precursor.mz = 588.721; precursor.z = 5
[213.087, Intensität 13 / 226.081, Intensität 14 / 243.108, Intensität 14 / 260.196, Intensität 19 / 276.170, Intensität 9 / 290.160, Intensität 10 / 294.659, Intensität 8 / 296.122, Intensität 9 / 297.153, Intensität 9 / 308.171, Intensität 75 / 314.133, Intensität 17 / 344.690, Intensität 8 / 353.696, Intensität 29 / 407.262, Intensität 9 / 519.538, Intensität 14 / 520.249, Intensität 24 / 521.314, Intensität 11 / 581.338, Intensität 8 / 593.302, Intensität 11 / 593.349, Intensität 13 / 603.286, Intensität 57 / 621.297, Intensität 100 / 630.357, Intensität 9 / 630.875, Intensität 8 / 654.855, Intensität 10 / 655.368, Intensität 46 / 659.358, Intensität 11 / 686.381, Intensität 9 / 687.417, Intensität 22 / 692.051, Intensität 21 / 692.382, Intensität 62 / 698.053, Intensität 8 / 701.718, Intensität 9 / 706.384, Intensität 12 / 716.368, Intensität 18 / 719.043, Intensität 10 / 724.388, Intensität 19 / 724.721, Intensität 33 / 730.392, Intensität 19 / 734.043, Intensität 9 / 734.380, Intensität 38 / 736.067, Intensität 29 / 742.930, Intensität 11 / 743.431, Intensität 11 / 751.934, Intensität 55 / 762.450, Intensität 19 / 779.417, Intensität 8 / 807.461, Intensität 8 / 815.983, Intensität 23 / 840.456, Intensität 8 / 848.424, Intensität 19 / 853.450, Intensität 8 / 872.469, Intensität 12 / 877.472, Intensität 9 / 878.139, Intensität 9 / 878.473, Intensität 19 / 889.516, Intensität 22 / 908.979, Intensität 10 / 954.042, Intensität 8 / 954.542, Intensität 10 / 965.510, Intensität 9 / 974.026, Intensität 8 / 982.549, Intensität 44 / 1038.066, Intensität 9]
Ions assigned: 213.087 -> internal-PD; 243.108 -> internal-NQ; 260.196 -> y2; 276.170 -> internal-FK; 290.160 -> b3-18; 296.122 -> internal-PDT-18; 308.171 -> b3; 314.133 -> internal-PDT; 407.262 -> y3; 520.249 -> b5; 581.338 -> y9^2+; 593.302 -> a6; 593.349 -> y14^3+; 603.286 -> b6-18; 621.297 -> b6; 630.875 -> y10^2+; 655.368 -> y16^3+; 687.417 -> y11^2+; 698.053 -> y17^3+; 706.384 -> a7; 716.368 -> b7-18; 734.380 -> b7; 736.067 -> y18^3+; 742.930 -> y12-18^2+; 743.431 -> y12-18^2+ M+1; 751.934 -> y12^2+; 762.450 -> y6; 815.983 -> y13^2+; 848.424 -> b8; 877.472 -> y7; 878.139 -> y22^3+; 878.473 -> y22^3+ M+1; 889.516 -> y14^2+; 954.042 -> y15^2+; 954.542 -> y15^2+ M+1; 974.026 -> y16-17^2+; 982.549 -> y16^2+; 1038.066 -> y17-17^2+
Candidate: LGHPDTLNQGEFKELVRKDLQNFLK (confidence 0.99)
Elemental formula: C132H211N37O39 | Matched intensity: 69% | Backbone bonds with an ion: 17 of 24 | Protein match: Protein S100-A9 (S100A9, P06702) | Species: Homo sapiens | Order taken from the database: L1-H3, P4-D5, R17-K18, L20-N22, L24-K25

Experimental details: Taxon: Homo sapiens. Conditions of this sample: material: urine; method: MStern blot, Q Exactive, 75 min gradient, DDA. enzyme=trypsin. The experiment used HCD for fragmentation.